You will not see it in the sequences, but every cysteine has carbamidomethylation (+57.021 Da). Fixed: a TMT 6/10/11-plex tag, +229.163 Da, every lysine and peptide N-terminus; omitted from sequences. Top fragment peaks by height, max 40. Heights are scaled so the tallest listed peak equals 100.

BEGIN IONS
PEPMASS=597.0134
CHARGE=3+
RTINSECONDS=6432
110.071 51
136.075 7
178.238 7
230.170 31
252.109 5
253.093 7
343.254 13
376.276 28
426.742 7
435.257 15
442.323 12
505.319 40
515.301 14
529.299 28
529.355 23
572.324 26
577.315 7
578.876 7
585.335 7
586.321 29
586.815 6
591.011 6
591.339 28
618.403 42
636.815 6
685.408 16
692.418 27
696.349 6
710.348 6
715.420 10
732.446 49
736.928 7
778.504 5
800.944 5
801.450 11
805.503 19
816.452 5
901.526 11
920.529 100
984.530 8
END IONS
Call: LVSYLDHNLEK - almost certain
Chemical formula: C76[13C]8H135N17[15N]2O23; Calculated monoisotopic mass: 1788.0187 Da; Share of listed intensity explained: 80%; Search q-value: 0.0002; Protein match: Prosaposin (PSAP, A0ABI7YHN0); Position in protein: 462-472; Order taken from the database: none
Peak annotations: 110.071 immonium H | 136.075 immonium Y | 230.170 tag ion | 252.109 int HN | 253.093 int DH | 343.254 b1 | 376.276 y1 | 426.742 y5-NH3 2+ | 435.257 y5 2+ | 442.323 b2 | 505.319 y2 | 529.299 b7 2+ | 529.355 b3 | 577.315 b8-H2O 2+ | 586.321 b8 2+ | 591.011 parent-H2O 3+ | 591.339 parent-NH3 3+ | 618.403 y3 | 692.418 b4 | 715.420 y4-NH3 | 732.446 y4 | 805.503 b5 | 920.529 b6 | 984.530 y6

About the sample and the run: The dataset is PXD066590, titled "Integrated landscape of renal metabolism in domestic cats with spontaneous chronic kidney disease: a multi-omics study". Species of origin: Felis catus. Tissue bead-beaten in RIPA, spiked with beta-lactoglobulin, reduced, alkylated, acetone precipitated, trypsin/Lys-C digested, TMT 6-plex labelled, pooled, RP and SCX cleaned; nanoLC-MS/MS on Orbitrap Fusion Lumos, three injections per TMT set. Sample details: material: kidney medulla. Proteins were digested with trypsin. Note that the instrument was Orbitrap Fusion Lumos.